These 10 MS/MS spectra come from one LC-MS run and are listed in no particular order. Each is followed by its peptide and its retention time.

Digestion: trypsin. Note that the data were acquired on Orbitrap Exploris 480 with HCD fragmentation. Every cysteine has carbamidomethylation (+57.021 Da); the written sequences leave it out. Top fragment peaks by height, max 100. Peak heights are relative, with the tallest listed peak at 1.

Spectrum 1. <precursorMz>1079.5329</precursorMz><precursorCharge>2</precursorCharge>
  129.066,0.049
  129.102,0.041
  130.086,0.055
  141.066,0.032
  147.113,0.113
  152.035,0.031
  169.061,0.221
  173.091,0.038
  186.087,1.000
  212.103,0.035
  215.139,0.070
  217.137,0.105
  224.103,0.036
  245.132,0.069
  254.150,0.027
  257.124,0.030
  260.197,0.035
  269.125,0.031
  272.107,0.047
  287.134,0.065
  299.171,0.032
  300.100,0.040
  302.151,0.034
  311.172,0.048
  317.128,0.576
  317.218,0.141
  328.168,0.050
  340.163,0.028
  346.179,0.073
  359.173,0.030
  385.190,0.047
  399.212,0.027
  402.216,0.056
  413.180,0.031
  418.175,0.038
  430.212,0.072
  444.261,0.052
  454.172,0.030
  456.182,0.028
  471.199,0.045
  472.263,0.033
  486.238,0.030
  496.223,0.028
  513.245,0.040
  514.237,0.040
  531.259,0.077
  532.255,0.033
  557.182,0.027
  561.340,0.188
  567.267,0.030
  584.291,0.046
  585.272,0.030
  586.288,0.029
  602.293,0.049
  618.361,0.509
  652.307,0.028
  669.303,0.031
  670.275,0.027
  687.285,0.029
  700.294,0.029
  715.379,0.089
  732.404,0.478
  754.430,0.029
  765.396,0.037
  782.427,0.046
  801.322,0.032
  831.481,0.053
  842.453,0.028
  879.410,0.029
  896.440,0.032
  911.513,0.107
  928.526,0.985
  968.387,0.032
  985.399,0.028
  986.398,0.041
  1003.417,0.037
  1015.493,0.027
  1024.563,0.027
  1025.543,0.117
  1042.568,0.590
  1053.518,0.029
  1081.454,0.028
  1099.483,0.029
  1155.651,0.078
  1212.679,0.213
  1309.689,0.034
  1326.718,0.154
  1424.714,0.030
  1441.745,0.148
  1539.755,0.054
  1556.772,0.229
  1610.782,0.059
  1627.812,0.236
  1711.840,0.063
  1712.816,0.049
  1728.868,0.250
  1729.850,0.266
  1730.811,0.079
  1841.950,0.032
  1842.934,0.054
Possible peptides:
1. GQMLTADDNGINPVNGPFGIK (0.99)
Fragment matches: 186.09: b2, 928.53: y9, 1042.57: y10, 317.13: b3, 618.36: y6, 732.40: y7, 1728.87: y17, 1627.81: y16, 1556.77: y15, 169.06: b2-NH3, 1212.68: y12, 561.34: y5, 1326.72: y13, 1441.75: y14, 317.22: y3, 1025.54: y10-NH3, 147.11: y1, 217.14: int(ML-CO), 715.38: y7-NH3, 1155.65: y11, 531.26: b5, 346.18: int(MLT), 430.21: b4, 215.14: int(LT), 245.13: int(ML), 1711.84: y17-NH3, 1610.78: y16-NH3, 402.22: a4, 130.09: y1-NH3, 1539.76: y15-NH3, 328.17: int(MLT-H2O), 602.29: b6, 311.17: int(NPV), 584.29: b6-H2O, 986.40: b10-NH3, 129.10: y1-H2O, 300.10: b3-NH3, 514.24: b5-NH3, 513.25: b5-H2O, 173.09: int(TA), 1003.42: b10, 212.10: int(NP), 260.20: y2, 302.15: int(GPF), 1309.69: y13-NH3, 1841.95: y18, 269.13: int(NGP), 1424.71: y14-NH3, 359.17: int(GPFG), 585.27: b6-NH3, 700.29: b7-NH3, 1099.48: b11-NH3, 985.40: b10-H2O
Elution time: 62.9 minutes

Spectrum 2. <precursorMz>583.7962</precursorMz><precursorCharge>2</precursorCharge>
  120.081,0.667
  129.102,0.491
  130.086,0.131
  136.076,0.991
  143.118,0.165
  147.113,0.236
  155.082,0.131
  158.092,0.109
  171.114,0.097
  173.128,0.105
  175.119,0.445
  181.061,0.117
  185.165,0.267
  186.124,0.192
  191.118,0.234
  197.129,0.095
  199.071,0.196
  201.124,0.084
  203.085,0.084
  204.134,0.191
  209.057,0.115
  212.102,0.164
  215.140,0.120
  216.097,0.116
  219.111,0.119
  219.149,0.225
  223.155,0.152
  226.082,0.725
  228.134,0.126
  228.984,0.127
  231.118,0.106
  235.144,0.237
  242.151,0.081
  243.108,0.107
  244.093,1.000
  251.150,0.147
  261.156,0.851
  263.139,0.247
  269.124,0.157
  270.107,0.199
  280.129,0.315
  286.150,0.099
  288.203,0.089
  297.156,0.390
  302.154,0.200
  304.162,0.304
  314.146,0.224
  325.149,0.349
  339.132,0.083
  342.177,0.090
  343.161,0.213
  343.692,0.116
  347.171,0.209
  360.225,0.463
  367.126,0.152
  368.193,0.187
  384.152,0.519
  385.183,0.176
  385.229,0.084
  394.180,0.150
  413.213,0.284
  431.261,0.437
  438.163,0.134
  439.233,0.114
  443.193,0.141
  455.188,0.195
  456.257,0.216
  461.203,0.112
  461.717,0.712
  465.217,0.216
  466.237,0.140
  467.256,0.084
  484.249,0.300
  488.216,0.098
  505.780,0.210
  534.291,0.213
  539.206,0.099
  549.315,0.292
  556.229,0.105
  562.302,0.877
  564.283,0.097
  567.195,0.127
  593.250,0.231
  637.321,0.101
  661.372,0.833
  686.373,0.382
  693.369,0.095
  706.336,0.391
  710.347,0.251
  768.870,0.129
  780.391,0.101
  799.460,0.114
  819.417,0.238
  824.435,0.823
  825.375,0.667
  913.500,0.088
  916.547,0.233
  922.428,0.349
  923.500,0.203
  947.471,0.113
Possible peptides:
1. ENVYVMAVGGK (0.99)
Fragment matches: 244.09: b2, 136.08: immonium Y, 562.30: y6, 261.16: y3, 661.37: y7, 824.44: y8, 226.08: b2-H2O, 129.10: y1-H2O, 360.23: y4, 431.26: y5, 325.15: b3-H2O, 147.11: y1, 465.22: int(YVMA), 343.16: b3, 923.50: y9, 302.15: int(VMA), 186.12: y2-H2O, 204.13: y2, 394.18: int(YVM), 130.09: y1-NH3, 228.13: int(AVG), 216.10: a2, 488.22: b4-H2O
Elution time: 40.4 minutes

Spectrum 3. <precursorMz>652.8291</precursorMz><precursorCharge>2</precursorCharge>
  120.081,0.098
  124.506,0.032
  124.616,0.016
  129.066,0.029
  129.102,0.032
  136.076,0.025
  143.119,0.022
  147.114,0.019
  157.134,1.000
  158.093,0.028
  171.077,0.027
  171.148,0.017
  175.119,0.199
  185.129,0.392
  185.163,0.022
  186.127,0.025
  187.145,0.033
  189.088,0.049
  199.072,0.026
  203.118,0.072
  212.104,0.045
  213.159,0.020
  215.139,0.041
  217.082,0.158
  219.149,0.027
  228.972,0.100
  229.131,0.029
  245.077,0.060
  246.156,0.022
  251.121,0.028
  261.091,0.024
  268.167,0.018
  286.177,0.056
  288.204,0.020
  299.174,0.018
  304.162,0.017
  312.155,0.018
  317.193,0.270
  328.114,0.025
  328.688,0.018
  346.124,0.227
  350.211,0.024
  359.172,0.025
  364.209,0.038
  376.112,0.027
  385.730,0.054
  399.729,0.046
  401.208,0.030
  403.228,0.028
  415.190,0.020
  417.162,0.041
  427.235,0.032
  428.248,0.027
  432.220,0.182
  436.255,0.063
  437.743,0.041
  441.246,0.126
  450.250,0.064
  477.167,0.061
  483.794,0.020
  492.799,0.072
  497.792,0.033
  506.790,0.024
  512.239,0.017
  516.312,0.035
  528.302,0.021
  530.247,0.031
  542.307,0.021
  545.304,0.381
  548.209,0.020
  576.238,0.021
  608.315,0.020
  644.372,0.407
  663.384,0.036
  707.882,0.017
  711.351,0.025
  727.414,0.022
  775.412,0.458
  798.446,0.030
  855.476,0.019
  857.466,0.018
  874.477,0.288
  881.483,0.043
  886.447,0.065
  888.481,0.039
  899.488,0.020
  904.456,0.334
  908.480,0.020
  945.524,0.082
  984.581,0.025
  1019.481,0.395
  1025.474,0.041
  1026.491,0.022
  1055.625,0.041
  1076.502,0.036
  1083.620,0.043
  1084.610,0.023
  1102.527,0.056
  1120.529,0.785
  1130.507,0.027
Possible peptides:
1. AITDEMVIDAAR (0.99)
Fragment matches: 157.13: a2, 1120.53: y10, 775.41: y7, 644.37: y6, 1019.48: y9, 185.13: b2, 545.30: y5, 904.46: y8, 317.19: y3, 346.12: int(TDE), 175.12: y1, 432.22: y4, 217.08: int(TD), 886.45: y8-H2O, 477.17: int(TDEM), 245.08: int(DE), 1102.53: y10-H2O, 286.18: b3, 189.09: int(TD-CO), 215.14: int(IT), 187.15: int(IT-CO), 530.25: b5, 401.21: b4, 229.13: y2-NH3, 158.09: y1-NH3, 199.07: int(TD-H2O), 328.11: int(TDE-H2O), 261.09: int(EM), 246.16: y2, 213.16: int(VI), 415.19: y4-NH3, 268.17: b3-H2O, 512.24: b5-H2O
Elution time: 50.1 minutes

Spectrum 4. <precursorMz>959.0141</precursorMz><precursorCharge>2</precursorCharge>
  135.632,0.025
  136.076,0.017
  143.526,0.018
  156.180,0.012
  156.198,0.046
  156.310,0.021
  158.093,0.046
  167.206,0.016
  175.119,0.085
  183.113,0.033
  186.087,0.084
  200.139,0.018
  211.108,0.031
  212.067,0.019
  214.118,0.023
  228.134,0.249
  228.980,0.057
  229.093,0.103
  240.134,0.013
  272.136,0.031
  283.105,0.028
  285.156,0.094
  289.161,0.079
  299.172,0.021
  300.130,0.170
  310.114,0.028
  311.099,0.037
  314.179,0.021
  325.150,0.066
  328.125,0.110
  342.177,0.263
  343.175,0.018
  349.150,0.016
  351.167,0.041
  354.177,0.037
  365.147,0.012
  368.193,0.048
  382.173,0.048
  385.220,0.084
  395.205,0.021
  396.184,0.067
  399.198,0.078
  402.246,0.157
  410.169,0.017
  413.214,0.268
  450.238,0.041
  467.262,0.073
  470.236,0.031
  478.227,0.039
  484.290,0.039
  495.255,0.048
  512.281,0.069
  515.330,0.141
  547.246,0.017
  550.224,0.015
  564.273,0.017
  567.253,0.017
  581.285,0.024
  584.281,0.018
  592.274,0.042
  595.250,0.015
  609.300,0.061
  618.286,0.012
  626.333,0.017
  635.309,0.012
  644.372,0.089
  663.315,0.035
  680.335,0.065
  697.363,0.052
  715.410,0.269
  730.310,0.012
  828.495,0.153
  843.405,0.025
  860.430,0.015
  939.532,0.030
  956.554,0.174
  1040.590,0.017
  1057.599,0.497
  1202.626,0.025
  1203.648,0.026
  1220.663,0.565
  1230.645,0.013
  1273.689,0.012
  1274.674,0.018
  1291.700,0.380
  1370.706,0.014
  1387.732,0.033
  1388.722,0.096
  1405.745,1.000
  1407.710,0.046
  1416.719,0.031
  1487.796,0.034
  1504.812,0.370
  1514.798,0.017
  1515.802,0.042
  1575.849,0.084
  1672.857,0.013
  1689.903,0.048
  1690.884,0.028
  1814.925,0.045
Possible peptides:
1. LNNAVNAYTQIAEILNR (0.99)
Fragment matches: 1405.75: y12, 1220.66: y10, 1057.60: y9, 1291.70: y11, 1504.81: y13, 715.41: y6, 413.21: b4, 342.18: b3, 228.13: b2, 956.55: y8, 300.13: int(NNA), 402.25: y3, 828.50: y7, 515.33: y4, 229.09: int(NN), 1388.72: y12-NH3, 285.16: int(NAV), 644.37: y5, 175.12: y1, 186.09: int(NA), 1575.85: y14, 385.22: y3-NH3, 289.16: y2, 399.20: int(NNAV), 512.28: b5, 396.18: b4-NH3, 325.15: b3-NH3, 680.34: b7-NH3, 609.30: b6-NH3, 697.36: b7, 495.26: b5-NH3, 1689.90: y15, 158.09: y1-NH3, 484.29: a5, 1487.80: y13-NH3, 1387.73: y12-H2O, 272.14: y2-NH3, 211.11: b2-NH3, 939.53: y8-NH3, 843.41: b8-NH3, 1202.63: b11, 214.12: int(VN), 395.21: b4-H2O, 314.18: a3, 1274.67: y11-NH3, 200.14: a2, 136.08: immonium Y, 349.15: int(NAY), 860.43: b8, 1672.86: y15-NH3, 1273.69: y11-H2O
Elution time: 72.6 minutes

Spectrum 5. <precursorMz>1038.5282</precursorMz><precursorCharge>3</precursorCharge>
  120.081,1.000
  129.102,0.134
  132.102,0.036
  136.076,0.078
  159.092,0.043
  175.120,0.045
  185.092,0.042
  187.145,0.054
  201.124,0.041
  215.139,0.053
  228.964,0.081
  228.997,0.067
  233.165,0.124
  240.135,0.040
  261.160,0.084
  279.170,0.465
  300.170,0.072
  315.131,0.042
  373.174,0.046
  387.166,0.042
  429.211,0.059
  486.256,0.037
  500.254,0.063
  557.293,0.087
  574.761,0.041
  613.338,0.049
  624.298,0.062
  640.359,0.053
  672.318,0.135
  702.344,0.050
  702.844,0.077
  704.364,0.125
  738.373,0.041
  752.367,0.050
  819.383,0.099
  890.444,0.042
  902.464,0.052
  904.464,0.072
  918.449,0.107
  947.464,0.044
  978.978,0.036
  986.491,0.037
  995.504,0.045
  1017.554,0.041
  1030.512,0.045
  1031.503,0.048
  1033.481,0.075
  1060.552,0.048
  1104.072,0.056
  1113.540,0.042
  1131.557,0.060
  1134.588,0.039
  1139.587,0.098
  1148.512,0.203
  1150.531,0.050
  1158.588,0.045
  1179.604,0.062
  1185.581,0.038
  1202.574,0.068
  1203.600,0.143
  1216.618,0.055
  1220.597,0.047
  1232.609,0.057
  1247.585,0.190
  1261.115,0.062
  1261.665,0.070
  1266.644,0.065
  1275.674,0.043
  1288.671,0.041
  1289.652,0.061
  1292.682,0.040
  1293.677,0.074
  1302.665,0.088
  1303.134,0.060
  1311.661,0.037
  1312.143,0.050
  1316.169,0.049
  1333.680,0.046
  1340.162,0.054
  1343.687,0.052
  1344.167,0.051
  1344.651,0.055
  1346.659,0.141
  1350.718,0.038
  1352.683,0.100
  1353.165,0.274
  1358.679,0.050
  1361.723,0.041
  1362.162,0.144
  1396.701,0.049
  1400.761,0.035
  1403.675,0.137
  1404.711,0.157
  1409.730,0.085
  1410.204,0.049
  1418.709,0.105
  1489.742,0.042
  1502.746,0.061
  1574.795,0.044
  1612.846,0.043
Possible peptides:
1. KEDLADFVDDVVGVATFLDRAEGGTTLFI (0.99)
Fragment matches: 120.08: immonium F, 279.17: y2, 1353.17: b26-NH3 2+, 1148.51: b10, 1247.59: b11, 1203.60: b22 2+, 1346.66: b12, 1403.68: b13, 672.32: b6, 918.45: b8, 1352.68: b26-H2O 2+, 819.38: b7, 1139.59: y22-NH3 2+, 557.29: b5, 261.16: y2-H2O, 702.84: b13 2+ isotope, 1033.48: b9, 624.30: b11 2+, 1179.60: y11, 1502.75: b14, 187.15: int(TL-CO), 215.14: int(TL), 702.34: b13 2+, 373.17: b3, 1275.67: y12-NH3, 315.13: int(AEGG), 574.76: b10 2+, 1292.68: y12, 240.14: b2-H2O, 486.26: b4, 132.10: y1
Elution time: 82.4 minutes

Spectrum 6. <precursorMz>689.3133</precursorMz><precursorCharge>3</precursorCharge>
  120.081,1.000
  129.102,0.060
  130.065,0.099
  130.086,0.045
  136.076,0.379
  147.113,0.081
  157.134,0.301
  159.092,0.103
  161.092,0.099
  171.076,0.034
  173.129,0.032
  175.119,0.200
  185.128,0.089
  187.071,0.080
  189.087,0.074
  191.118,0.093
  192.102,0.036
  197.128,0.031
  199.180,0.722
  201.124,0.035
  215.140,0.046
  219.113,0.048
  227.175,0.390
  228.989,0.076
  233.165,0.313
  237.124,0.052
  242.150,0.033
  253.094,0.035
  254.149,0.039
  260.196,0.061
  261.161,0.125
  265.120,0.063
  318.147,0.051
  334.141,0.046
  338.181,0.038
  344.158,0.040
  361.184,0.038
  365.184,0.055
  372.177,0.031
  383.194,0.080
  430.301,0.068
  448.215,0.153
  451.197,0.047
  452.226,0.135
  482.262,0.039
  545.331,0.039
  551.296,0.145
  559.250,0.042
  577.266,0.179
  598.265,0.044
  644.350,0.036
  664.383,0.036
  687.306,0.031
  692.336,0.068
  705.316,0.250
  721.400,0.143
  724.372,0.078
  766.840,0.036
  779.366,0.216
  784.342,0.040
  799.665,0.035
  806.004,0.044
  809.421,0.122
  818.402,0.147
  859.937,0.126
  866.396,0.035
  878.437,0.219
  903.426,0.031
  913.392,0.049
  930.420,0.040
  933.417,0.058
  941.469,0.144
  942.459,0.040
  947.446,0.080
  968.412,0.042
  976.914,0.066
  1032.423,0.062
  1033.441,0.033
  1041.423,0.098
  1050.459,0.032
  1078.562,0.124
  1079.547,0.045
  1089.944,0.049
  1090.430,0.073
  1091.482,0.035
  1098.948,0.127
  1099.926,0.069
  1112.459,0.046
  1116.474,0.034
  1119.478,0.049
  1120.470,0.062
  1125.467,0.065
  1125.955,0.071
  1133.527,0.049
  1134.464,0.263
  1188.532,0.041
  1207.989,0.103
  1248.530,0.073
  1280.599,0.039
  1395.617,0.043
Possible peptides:
1. TSFPTHDFWELQESGER (0.99)
Fragment matches: 120.08: immonium F, 705.32: y6, 175.12: y1, 577.27: y5, 448.22: y4, 818.40: y7, 159.09: immonium W, 161.09: a2, 947.45: y8, 189.09: b2, 1248.53: b10, 933.42: b8, 318.15: b3-H2O, 1133.53: y9, 1119.48: b9, 451.20: int(PTHD), 598.27: int(PTHDF), 1395.62: y11, 559.25: y5-H2O, 344.16: y3-NH3, 784.34: int(PTHDFW), 930.42: y8-NH3, 1280.60: y10, 361.18: y3, 766.84: y12 2+, 171.08: b2-H2O, 687.31: y6-H2O
Elution time: 52.8 minutes

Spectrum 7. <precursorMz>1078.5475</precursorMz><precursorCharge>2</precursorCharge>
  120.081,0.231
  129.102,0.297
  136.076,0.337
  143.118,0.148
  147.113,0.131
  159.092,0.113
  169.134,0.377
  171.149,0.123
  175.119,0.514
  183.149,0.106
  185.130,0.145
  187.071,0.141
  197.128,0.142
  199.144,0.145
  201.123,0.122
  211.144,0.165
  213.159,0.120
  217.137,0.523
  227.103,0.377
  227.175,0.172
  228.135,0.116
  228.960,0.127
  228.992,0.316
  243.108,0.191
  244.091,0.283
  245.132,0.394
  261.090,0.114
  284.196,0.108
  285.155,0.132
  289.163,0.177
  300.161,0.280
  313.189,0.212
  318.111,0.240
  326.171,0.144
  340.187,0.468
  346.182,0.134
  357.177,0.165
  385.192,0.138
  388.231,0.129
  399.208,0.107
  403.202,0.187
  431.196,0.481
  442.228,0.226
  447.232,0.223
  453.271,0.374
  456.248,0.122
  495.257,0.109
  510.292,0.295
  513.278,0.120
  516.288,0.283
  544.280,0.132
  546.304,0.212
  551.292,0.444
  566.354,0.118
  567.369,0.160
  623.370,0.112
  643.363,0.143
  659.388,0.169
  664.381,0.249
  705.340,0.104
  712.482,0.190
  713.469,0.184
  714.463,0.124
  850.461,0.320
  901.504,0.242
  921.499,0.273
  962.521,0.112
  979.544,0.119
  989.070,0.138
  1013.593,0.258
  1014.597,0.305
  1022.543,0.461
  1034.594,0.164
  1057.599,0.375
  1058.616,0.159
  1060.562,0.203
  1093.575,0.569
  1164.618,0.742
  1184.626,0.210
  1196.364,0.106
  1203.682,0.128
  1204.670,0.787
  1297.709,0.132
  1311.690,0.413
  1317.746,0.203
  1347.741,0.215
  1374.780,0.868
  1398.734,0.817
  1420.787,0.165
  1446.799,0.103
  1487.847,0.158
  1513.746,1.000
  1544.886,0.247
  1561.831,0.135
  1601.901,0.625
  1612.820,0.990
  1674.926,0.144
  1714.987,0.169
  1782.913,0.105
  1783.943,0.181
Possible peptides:
1. LMEGIVDSFAATAWLYVNR (0.99)
Fragment matches: 1513.75: y13, 1612.82: y14, 1398.73: y12, 1164.62: y10, 1093.58: y9, 217.14: a2, 175.12: y1, 431.20: b4, 1022.54: y8, 551.29: y4, 1311.69: y11, 245.13: b2, 136.08: immonium Y, 850.46: y6, 516.29: a5, 921.50: y7, 664.38: y5, 318.11: int(MEG), 120.08: immonium F, 403.20: a4, 289.16: y2, 346.18: a3, 544.28: b5, 388.23: y3, 159.09: immonium W, 1782.91: y16
Elution time: 78.6 minutes

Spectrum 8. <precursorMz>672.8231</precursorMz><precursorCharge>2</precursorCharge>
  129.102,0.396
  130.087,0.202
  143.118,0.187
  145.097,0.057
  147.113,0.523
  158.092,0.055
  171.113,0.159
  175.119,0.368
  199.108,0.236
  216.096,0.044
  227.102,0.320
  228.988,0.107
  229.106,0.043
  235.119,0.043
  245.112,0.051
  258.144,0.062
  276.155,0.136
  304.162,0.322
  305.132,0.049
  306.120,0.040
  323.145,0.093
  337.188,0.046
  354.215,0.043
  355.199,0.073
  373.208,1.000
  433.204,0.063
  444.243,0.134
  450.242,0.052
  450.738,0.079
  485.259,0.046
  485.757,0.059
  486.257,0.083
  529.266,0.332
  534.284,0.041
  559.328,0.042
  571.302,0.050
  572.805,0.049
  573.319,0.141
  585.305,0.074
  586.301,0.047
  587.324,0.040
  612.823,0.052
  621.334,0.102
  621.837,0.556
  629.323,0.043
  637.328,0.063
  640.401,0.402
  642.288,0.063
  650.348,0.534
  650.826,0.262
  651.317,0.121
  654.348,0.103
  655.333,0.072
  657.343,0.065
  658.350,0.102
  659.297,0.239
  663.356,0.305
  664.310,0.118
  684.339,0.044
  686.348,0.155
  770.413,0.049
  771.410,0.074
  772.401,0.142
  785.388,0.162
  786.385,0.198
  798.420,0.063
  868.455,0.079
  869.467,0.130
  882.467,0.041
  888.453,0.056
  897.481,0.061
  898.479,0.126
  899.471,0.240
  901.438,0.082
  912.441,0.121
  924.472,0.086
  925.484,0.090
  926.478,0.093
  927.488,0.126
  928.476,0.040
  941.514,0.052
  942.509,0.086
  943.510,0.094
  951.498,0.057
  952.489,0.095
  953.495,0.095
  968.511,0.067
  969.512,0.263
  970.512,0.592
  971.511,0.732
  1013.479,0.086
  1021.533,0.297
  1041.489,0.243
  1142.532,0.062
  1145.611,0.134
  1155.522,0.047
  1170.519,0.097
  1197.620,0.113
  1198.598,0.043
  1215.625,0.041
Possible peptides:
1. TADREIPEEER (0.99)
Fragment matches: 175.12: y1, 529.27: y8 2+, 304.16: y2, 1041.49: b9, 659.30: y5, 686.35: b6, 912.44: b8, 664.31: prec-NH3 2+, 658.35: a6, 1170.52: b10, 901.44: y7, 433.20: y3, 1142.53: a10, 145.10: a2, 158.09: y1-NH3, 1155.52: y9-NH3
Elution time: 20.2 minutes

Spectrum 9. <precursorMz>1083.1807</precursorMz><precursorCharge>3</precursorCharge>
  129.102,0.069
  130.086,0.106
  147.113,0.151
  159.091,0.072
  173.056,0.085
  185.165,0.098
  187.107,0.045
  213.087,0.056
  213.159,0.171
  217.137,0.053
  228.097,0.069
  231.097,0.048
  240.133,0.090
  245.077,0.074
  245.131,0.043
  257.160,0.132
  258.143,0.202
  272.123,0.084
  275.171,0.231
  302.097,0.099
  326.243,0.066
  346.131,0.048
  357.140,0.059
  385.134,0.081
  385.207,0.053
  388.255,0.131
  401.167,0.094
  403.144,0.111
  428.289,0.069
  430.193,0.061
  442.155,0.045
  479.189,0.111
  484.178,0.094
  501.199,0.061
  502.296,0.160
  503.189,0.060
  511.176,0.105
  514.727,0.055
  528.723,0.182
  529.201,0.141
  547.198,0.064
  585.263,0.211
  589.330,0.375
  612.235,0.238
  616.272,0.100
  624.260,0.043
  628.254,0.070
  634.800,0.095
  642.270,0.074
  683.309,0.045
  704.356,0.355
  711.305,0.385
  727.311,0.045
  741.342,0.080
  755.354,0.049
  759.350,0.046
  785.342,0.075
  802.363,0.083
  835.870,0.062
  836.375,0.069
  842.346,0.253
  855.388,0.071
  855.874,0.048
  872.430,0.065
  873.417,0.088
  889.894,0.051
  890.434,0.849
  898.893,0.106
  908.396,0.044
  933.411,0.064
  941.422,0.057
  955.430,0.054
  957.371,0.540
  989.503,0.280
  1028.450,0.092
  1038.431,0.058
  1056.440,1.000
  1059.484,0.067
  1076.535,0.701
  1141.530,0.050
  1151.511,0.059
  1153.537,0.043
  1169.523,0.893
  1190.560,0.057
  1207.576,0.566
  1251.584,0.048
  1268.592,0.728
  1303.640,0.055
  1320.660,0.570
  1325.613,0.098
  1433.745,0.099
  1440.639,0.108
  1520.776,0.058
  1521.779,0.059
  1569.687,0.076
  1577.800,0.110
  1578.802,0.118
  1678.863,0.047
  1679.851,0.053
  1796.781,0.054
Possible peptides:
1. DGSSHQVMDVLVGDETGSILMSVWDSNIQK (0.99)
Fragment matches: 1056.44: b10, 1169.52: b11, 890.43: y7, 1268.59: b12, 1076.54: y9, 1320.66: y11, 1207.58: y10, 957.37: b9, 711.31: b7, 589.33: y5, 704.36: y6, 989.50: y8, 842.35: b8, 612.24: b6, 275.17: y2, 585.26: b11 2+, 258.14: y2-NH3, 528.72: b10 2+, 213.16: int(VL), 502.30: y4, 147.11: y1, 257.16: y2-H2O, 388.26: y3, 1578.80: y14 isotope, 403.14: int(GDET), 479.19: b9 2+, 1577.80: y14, 1440.64: b14, 130.09: y1-NH3, 898.89: b18-H2O 2+, 302.10: int(GDE), 1433.75: y12, 185.17: int(VL-CO), 1325.61: b13, 634.80: b12 2+, 401.17: int(VGDE), 484.18: b5, 1028.45: a10, 173.06: b2, 272.12: int(VGD), 1569.69: b15, 785.34: b15 2+, 245.08: int(DE), 159.09: immonium W, 129.10: y1-H2O, 836.38: b16 2+ isotope, 872.43: y7-H2O, 835.87: b16 2+, 430.19: int(DSNI), 503.19: int(WDSN), 1151.51: b11-H2O, 1521.78: y13 isotope, 1038.43: b10-H2O, 1520.78: y13, 1190.56: y10-NH3, 213.09: int(ET-H2O), 1303.64: y11-NH3, 1796.78: b18-H2O, 955.43: b19-H2O 2+, 385.21: int(LVGD), 217.14: int(LM-CO), 1141.53: a11, 855.87: b17-NH3 2+, 231.10: int(ET), 683.31: a7, 187.11: int(SV), 245.13: int(LM)
Elution time: 77.3 minutes

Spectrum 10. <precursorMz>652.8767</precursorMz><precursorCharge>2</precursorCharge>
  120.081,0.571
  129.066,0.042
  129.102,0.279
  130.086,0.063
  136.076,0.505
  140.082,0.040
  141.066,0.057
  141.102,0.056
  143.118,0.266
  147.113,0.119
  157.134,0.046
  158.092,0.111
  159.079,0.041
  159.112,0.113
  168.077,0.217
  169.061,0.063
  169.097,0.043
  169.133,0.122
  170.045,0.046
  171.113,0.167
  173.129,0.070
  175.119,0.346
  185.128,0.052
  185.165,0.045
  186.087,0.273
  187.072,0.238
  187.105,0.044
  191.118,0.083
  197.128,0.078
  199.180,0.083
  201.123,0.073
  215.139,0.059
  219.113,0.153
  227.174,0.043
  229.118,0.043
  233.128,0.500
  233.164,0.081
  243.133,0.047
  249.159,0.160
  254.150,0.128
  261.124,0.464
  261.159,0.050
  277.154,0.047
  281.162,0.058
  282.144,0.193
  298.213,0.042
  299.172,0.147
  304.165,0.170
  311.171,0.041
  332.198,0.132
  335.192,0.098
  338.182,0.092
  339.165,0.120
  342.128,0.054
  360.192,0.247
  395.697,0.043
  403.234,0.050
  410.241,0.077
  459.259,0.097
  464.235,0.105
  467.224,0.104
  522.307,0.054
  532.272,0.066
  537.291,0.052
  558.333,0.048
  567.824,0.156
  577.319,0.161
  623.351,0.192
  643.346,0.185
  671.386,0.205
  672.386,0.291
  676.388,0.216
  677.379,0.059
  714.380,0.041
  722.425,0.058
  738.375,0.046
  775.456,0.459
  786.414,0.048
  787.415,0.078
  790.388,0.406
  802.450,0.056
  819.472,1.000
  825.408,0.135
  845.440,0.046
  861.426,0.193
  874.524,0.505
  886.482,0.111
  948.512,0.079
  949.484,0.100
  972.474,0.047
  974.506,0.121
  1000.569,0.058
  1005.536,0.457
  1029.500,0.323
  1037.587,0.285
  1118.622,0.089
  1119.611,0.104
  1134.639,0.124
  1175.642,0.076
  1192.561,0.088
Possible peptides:
1. VAPYVVVLESTK (0.99)
Fragment matches: 136.08: immonium Y, 874.52: y8, 775.46: y7, 1037.59: y9, 129.10: y1-H2O, 143.12: a2, 360.19: int(PYV), 676.39: y6, 171.11: b2, 577.32: y5, 567.82: y10 2+, 1134.64: y10, 147.11: y1, 464.24: y4, 335.19: y3, 459.26: int(PYVV), 130.09: y1-NH3, 298.21: int(VVV)
Looks chimeric with: IYGFSAESIYR (2+, m/z 653.32): 175.12: y1, 277.15: b2, 338.18: y2, 738.38: y6, 825.41: y7, 972.47: y8, 1029.50: y9, 1192.56: y10
Elution time: 54.4 minutes